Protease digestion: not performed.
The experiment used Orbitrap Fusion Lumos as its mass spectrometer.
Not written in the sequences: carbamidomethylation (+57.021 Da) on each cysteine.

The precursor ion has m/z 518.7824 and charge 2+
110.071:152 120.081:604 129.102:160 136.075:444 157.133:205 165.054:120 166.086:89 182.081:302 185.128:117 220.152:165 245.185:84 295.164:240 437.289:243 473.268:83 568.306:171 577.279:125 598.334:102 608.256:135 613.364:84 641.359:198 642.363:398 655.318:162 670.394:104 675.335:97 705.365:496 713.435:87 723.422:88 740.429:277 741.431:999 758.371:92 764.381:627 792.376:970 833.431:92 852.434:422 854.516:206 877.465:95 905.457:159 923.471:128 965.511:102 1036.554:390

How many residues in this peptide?
A total of 9 residues.

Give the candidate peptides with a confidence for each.
* ALFHGEHLL (very high)

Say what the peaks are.
110.07	imm H
120.08	imm F
157.13	a2
185.13	b2
245.19	y2
568.31	y5
655.32	b6
705.37	y6
764.38	a7
792.38	b7
852.43	y7
877.47	a8
905.46	b8
965.51	y8
1036.55	prec

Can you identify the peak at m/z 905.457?
What appears at m/z 905.457 is b8, namely the first 8 residues (ALFHGEHL), charge 1+.